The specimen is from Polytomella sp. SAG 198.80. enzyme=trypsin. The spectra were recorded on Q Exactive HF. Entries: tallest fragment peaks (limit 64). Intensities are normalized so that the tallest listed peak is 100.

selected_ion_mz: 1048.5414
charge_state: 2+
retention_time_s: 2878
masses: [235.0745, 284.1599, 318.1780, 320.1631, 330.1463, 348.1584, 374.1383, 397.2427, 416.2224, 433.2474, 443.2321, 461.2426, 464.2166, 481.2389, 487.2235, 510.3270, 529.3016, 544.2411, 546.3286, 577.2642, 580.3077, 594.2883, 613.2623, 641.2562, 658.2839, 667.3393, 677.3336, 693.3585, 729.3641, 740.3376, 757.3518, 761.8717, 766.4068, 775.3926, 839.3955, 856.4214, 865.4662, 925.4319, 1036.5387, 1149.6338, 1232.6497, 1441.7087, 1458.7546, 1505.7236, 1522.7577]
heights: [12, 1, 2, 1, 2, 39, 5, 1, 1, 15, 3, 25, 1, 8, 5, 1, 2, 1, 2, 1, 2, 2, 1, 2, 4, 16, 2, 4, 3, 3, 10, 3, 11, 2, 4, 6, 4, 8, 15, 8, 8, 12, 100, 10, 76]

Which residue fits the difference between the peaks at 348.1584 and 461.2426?
The peaks are 113.0842 apart, matching leucine or isoleucine (L/I) with residue mass 113.0841.

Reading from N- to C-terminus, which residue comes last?
Lysine, i.e. K.

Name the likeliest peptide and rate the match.
SM(ox)LIIPEM(ox)IGNVVSVYNGK, probability 99%

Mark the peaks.
m/z 235.0745: b2
m/z 284.1599: b3-CH4SO
m/z 318.1780: y3
m/z 320.1631: a3
m/z 330.1463: b3-H2O
m/z 348.1584: b3
m/z 374.1383: internal PEM(ox)
m/z 397.2427: b4-CH4SO
m/z 433.2474: a4
m/z 443.2321: b4-H2O
m/z 461.2426: b4
m/z 464.2166: y4-NH3
m/z 481.2389: y4
m/z 487.2235: internal IPEM(ox)
m/z 510.3270: b5-CH4SO
m/z 544.2411: internal PEM(ox)IG
m/z 580.3077: y5
m/z 658.2839: internal PEM(ox)IGN
m/z 667.3393: y6
m/z 766.4068: y7
m/z 1036.5387: y10
m/z 1149.6338: y11
m/z 1458.7546: y14-CH4SO
m/z 1505.7236: y14-NH3
m/z 1522.7577: y14